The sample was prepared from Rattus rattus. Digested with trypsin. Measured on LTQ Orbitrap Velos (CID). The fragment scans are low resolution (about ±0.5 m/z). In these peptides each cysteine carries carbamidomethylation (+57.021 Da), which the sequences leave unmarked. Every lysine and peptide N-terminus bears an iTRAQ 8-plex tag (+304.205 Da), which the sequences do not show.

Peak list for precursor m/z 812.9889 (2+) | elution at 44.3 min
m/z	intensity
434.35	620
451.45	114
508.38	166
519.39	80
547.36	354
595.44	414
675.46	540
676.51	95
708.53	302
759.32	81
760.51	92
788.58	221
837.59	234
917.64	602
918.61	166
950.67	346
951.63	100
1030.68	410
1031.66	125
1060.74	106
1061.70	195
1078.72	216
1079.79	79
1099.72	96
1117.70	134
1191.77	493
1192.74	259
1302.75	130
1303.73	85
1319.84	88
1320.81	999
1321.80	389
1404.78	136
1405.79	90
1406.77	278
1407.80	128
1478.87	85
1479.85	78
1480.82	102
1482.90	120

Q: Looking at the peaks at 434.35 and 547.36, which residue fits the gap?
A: A gap of 113.01 fits leucine or isoleucine (L/I), residue mass 113.08.

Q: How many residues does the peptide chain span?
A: Length: 9 residues.

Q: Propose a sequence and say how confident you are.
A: EIQLEISGK 0.99

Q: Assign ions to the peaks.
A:
434.35  b1
451.45  y1
508.38  y2
519.39  a2
547.36  b2
595.44  y3
675.46  b3
676.51  b3 isotope
708.53  y4
760.51  a4
788.58  b4
837.59  y5
917.64  b5
918.61  b5 isotope
950.67  y6
951.63  y6 isotope
1030.68  b6
1031.66  b6 isotope
1060.74  y7-H2O
1061.70  y7-NH3
1078.72  y7
1079.79  y7 isotope
1099.72  b7-H2O
1117.70  b7
1191.77  y8
1192.74  y8 isotope

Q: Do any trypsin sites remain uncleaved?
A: Count: 0.

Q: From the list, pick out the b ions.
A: b1, b2, b3, b4, b5, b6 and b7.

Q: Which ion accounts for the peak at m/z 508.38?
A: The peak at m/z 508.38 is y2: the last 2 residues (GK), charge 1+.

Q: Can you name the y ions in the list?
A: y1, y2, y3, y4, y5, y6, y7 and y8.